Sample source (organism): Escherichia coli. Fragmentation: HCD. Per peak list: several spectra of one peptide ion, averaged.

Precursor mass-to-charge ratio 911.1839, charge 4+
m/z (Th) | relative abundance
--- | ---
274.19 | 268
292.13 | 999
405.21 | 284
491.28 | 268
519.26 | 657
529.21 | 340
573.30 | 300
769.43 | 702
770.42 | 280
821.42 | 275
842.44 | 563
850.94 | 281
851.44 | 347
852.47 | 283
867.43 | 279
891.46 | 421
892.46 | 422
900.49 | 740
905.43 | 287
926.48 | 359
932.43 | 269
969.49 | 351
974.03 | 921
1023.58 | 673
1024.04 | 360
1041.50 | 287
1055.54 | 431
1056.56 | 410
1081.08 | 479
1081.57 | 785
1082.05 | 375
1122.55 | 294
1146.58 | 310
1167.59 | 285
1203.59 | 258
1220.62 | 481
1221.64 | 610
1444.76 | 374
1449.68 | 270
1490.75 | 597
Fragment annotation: 491.28 -> y4, 1444.76 -> y12, 850.94 -> y14²⁺ +QQ, 900.49 -> y15²⁺ +V, 974.03 -> y16²⁺ +F, 1023.58 -> y17²⁺ +V, 1081.08 -> y18²⁺ +D, 1146.58 -> y19²⁺ +M, 1449.68 -> y25²⁺, 292.13 -> b2 +YQ, 405.21 -> b3 +L, 519.26 -> b4 +N, 932.43 -> b8, 842.44 -> y14-NH3²⁺, 891.46 -> y15-H2O²⁺, 529.21 -> internal-PQGMD, 851.44 -> y14²⁺ iso1, 1081.57 -> y18²⁺ iso1
Candidate: YQLNPQGMDTSN(deam)MDVFVQQYADTVKYLSEKK
Confidence: 80%
Other contenders: none found